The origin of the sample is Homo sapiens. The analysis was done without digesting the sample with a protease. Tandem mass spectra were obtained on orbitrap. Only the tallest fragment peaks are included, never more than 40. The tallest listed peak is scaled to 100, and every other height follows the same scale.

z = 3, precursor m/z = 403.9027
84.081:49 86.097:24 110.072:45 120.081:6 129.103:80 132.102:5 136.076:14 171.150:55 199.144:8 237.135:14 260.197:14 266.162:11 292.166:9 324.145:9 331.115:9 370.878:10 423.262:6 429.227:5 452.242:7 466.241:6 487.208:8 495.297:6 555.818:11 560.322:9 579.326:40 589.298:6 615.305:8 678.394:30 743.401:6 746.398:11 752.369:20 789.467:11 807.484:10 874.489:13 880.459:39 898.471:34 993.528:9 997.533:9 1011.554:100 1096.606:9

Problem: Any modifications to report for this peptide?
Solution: No modifications to list.

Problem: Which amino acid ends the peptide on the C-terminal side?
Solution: That is leucine or isoleucine (L/I).

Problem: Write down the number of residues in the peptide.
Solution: Residues: 9.

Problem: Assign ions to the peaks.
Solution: 84.08 imm K-NH3 | 86.10 imm L/I | 110.07 imm H | 132.10 y1+ | 136.08 imm Y | 171.15 a2+ | 199.14 b2+ | 237.14 VH internal | 260.20 y2+ | 266.16 HK internal | 292.17 YK internal | 324.15 WH internal | 370.88 y8+++ | 423.26 y3+ | 429.23 HYK internal | 452.24 HKW internal | 487.21 WHY internal | 555.82 y8++ | 560.32 y4+ | 589.30 HKWH internal | 615.31 KWHY internal | 746.40 y5+ | 874.49 y6+ | 1011.55 y7+

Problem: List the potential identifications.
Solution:
1. VVHKWHYKL (0.99)